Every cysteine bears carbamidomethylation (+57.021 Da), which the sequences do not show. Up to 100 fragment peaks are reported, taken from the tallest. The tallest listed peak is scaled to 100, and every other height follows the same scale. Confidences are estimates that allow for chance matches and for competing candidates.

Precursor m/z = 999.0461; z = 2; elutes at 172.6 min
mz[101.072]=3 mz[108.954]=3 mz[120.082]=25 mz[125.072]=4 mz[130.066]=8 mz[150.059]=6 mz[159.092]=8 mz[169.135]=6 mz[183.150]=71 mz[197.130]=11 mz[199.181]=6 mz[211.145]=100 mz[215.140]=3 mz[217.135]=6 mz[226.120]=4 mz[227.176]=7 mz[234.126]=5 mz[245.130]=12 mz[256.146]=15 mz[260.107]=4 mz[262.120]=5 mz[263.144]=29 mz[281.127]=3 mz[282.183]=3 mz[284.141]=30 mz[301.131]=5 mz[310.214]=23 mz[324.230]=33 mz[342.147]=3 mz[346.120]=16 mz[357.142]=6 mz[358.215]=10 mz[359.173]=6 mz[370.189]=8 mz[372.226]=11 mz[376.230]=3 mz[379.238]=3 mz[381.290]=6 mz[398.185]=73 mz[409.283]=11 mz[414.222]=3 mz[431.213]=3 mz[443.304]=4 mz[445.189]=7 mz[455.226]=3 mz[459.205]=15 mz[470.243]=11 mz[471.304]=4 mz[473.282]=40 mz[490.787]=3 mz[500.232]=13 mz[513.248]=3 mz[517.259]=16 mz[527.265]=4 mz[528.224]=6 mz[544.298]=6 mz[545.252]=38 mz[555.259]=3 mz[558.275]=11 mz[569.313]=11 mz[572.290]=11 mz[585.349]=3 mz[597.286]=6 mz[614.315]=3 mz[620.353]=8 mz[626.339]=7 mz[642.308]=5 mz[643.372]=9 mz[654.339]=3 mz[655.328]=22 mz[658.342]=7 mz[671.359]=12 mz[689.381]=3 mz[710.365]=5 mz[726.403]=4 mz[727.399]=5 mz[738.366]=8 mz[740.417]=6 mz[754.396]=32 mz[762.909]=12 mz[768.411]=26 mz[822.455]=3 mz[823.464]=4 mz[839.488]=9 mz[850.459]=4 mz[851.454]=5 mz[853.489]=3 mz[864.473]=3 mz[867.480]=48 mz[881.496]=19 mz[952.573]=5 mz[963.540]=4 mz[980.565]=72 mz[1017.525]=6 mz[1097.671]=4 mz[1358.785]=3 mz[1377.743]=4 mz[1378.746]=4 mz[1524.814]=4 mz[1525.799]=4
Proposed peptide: VPLVCGQIIPWNFPLLM (0.99)
Modified residues: only the fixed ones; Theoretical neutral mass: 1996.0678 Da; Error: +4.9 ppm; Explained intensity: 53%; Backbone bonds with an ion: 13 of 16; Order taken from the database: V1-P2, P10-N12
Fragment matches:
101.072: imm(Q)
120.082: imm(F)
150.059: y1
159.092: imm(W)
169.135: a2
197.130: b2
263.144: y2
310.214: b3
324.230: IIP internal
346.120: CGQ internal
358.215: FPL internal
359.173: NFP internal
376.230: y3
381.290: a4
398.185: PWN internal
409.283: b4
445.189: VCGQ internal
459.205: CGQI internal
470.243: PLVC internal
473.282: y4
527.265: PLVCG internal
545.252: PWNF internal
569.313: b5
620.353: y5
626.339: b6
642.308: PWNFP internal
655.328: PLVCGQ internal
726.403: a7
754.396: b7
839.488: a8
850.459: b8-NH3
867.480: b8
952.573: a9
963.540: b9-NH3
980.565: b9
1017.525: y8
1377.743: b12
1378.746: b12 M+1
1524.814: b13

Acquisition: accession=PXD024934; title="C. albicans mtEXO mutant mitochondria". The biological source of the sample is Candida albicans. Conditions of this sample: material: isolated mitochondria; extract: FASP trypsin digest. The protease used was trypsin. Run on LTQ Orbitrap Elite, fragmented with HCD.